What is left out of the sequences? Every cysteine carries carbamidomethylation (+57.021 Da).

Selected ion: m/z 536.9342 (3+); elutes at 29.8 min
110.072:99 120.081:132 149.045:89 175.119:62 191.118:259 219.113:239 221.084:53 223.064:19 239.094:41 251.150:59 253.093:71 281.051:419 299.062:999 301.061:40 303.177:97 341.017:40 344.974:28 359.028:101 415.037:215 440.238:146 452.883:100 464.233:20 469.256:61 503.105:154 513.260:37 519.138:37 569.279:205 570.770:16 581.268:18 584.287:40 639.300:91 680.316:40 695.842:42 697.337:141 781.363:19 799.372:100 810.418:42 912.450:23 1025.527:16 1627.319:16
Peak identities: 110.07 -> imm. H | 120.08 -> imm. F | 175.12 -> y1+ | 191.12 -> a2+ | 219.11 -> b2+ | 251.15 -> int IH | 253.09 -> int HD | 303.18 -> y2+ | 440.24 -> y3+ | 464.23 -> y11+++ | 469.26 -> b4+ | 513.26 -> y8++ | 569.28 -> y4+ | 570.77 -> y9++ | 584.29 -> b5+ | 639.30 -> y10++ | 680.32 -> y5-NH3+ | 695.84 -> y11++ | 697.34 -> y5+ | 781.36 -> b7-H2O+ | 799.37 -> b7+ | 810.42 -> y6+ | 912.45 -> b8+ | 1025.53 -> y8+
First choice: AFIHDSQLQEHQR
Reliability: almost certain, 99%
Modified residues: none
Chemical formula: C69H105N23O22
Error: +0.2 ppm
Share of listed intensity explained: 46%
Bonds covered: 10 of 12

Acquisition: Organism of origin: Homo sapiens. Protease for the digest: trypsin. Spectra were acquired by HCD fragmentation.